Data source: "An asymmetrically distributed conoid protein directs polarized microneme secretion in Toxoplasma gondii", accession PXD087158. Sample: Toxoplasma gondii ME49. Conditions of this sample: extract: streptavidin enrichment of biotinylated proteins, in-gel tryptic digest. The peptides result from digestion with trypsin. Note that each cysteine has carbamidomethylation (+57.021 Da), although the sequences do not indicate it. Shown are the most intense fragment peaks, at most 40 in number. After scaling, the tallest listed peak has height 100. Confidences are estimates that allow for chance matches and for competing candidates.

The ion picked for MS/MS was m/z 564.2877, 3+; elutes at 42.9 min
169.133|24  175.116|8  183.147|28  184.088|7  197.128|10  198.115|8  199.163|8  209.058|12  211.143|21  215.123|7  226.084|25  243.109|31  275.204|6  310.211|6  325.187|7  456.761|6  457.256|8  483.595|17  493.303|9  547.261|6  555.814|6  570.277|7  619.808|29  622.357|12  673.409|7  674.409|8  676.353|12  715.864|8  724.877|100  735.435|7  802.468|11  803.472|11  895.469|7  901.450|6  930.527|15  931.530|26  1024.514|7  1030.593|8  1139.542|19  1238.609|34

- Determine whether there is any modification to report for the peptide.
  Modifications to report: none.

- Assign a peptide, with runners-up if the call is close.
    NQPIVDECIEAFKK | 99%

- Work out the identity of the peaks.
  y5 622.357, y6 735.435, y7 895.469, y8 1024.514, y9 1139.542, y9²⁺ 570.277, y10 1238.609, y10²⁺ 619.808, y11²⁺ 676.353, y12²⁺ 724.877, b2 243.109, b2-NH3 226.084, internal PI-CO 183.147, internal PI 211.143, internal PIV 310.211